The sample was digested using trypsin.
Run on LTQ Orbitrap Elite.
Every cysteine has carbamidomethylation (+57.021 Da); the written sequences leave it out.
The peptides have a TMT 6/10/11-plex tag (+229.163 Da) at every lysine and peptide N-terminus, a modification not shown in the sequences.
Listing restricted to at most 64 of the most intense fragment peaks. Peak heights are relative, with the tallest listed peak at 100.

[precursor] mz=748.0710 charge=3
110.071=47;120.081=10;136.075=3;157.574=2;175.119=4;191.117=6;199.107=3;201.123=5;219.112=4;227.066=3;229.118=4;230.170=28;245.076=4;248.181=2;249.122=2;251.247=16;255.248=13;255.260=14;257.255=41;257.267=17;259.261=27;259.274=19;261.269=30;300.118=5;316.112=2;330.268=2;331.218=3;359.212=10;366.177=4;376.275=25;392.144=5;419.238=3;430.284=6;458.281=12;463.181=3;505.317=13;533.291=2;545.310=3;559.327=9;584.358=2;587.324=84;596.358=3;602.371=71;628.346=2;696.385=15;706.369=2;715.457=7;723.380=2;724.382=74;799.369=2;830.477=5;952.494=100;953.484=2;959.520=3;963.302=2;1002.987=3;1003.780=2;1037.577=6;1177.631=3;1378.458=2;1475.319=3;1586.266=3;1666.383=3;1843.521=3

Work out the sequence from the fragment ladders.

Precursor m/z 748.0710, charge 3+, neutral mass 2241.191 Da.

Beginning at water plus a proton (19.018), read the y ions from the C-terminus:
y1 376.275: +357.257 = K(+229.16)
y2 505.317: +129.042 = E
y3 602.371: +97.054 = P
y4 715.457: +113.086 = L/I
y5 830.477: +115.020 = D
y6 959.520: +129.043 = E
y8 1177.631: +218.111 = a gap that fits A + F (order open)
Spacing between the final y ion and MH+: 1064.57 = a gap, not read here

b series, N-terminal residue first, counted from a proton (1.007):
b1 359.212: +358.205 = E with the terminal +229.16
b2 458.281: +99.069 = V
b3 587.324: +129.043 = E
b4 724.382: +137.058 = H
b6 952.494: +228.112 = a gap that fits D + L/I, or E + V, or M + P (order open)

Joining the ladders at b 952.494 and y 1177.631: 113.08 = L/I

Result: EVEH[gap 228.112]L[gap 218.111]EDLPEK, incomplete where a mass is shown. Each L may be isoleucine.

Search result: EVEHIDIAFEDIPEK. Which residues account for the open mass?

- ID: calculated 228.111, observed 228.112
- AF: calculated 218.106, observed 218.111
Peptide mass: 2241.193 Da (calculated).

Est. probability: 99%
Marked peaks: y(1) +K 376.275; y(2) +E 505.317; y(3) +P 602.371; y(4) +I 715.457; y(5) +D 830.477; y(6) +E 959.520; y(8) +AF 1177.631; b(1) +E 359.212; b(2) +V 458.281; b(3) +E 587.324; b(4) +H 724.382; b(5) 2+ +I 419.238; b(6) +D 952.494; b(7) 2+ +I 533.291; y(3)-H2O 584.358; b(4)-H2O 706.369; a(1) 331.218; a(2) 430.284; a(3) 559.327; a(4) 696.385; int(AF-CO) 191.117; int(VE-CO) 201.123; int(AF) 219.112; int(ED-H2O) 227.066; int(VE) 229.118; int(ED) 245.076; int(VEH) 366.177; int(FED) 392.144; int(AFED) 463.181; Imm-H 110.071; Imm-F 120.081; whole tag 230.170